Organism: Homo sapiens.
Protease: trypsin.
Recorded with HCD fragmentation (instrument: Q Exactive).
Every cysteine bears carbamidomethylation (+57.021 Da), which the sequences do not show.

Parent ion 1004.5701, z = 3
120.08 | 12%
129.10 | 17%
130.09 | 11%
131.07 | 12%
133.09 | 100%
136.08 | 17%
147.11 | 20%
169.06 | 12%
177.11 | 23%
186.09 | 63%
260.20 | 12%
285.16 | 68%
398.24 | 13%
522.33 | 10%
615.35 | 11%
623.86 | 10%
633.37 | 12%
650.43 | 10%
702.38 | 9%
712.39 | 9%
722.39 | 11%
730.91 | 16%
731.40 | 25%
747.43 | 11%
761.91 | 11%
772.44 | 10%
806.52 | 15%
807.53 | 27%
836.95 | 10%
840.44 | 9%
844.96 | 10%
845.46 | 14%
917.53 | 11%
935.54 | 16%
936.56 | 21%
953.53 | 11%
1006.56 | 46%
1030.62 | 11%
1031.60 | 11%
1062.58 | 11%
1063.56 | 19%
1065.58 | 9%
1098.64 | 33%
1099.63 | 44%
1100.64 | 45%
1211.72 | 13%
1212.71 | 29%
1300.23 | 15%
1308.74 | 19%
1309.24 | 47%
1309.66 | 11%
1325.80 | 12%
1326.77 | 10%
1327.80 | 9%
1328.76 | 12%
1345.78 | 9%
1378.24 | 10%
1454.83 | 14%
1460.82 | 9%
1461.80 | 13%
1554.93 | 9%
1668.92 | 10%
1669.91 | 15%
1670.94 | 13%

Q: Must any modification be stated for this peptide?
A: No, there is none to report.

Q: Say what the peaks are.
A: y1 147.11, y2 260.20, y4 522.33, y5 650.43, y7 806.52, y9 1098.64, y10 1211.72, b2 186.09, b3 285.16, b4 398.24, b9 917.53, b10 1030.62, y1-18 129.10, y1-17 130.09, b2-17 169.06, b13-18 1326.77, b16-18 1669.91, Imm-Y 136.08

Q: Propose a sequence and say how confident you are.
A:
1. GQVLPAHTLLNTVDVELIYEGVKYVLK: almost certain

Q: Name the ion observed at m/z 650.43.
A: m/z 650.43 is due to y5, that is, the last 5 residues (KYVLK), charge 1+.

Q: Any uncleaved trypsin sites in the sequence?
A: Missed cleavages: 1; C-terminal to K23.

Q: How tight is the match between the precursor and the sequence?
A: The calculated m/z equals 1004.5654; accordingly, the error equals +4.7 ppm.

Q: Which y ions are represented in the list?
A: y1, y2, y4, y5, y7, y9 and y10.